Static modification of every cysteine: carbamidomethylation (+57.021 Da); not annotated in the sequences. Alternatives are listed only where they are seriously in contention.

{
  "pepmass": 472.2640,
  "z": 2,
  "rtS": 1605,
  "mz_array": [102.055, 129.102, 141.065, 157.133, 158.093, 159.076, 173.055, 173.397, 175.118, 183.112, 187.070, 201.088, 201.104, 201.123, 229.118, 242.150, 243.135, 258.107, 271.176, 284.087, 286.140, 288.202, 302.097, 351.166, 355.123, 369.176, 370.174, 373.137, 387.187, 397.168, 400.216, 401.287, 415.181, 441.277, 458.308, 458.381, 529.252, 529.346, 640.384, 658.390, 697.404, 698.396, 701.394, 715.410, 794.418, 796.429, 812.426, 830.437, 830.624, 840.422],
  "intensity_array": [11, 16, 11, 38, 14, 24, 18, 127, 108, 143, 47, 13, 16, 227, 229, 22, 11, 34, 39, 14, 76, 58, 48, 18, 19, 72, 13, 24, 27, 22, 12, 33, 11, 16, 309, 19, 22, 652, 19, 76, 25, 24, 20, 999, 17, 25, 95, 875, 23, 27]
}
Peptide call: LDGEAGILR
Confidence: 0.99
Modified residues: none
Molecular formula: C40H70N12O14
Cleavages seen: 8 of 8
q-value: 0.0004
Protein match: Citrate synthase (aarA, A0A0D8FWD8)
Location: 57-65
Cleavage: one end was not made by the enzyme
Residues the ladder does not order: none
Ions assigned:
  102.055 immonium E
  158.093 y1-NH3
  159.076 internal GE-CO
  173.055 internal DG
  175.118 y1
  187.070 internal GE
  201.088 internal EA
  201.123 a2
  229.118 b2
  242.150 internal AGI
  258.107 internal GEA
  271.176 y2-NH3
  284.087 internal DGE-H2O
  286.140 b3
  288.202 y2
  302.097 internal DGE
  373.137 internal DGEA
  387.187 a4
  397.168 b4-H2O
  401.287 y3
  415.181 b4
  458.308 y4
  529.346 y5
  640.384 y6-H2O
  658.390 y6
  697.404 y7-H2O
  715.410 y7
  812.426 y8-H2O
  830.437 y8

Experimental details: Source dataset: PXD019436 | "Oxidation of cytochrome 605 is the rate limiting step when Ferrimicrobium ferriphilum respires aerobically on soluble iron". Species sampled: Ferrimicrobium acidiphilum DSM 19497. Experimental condition: run type: fraction series; strain: DSM 19497; material: cells; fraction: basic reverse phase fraction 05. Cleaved with trypsin. Which instrument and fragmentation? Orbitrap Fusion and HCD.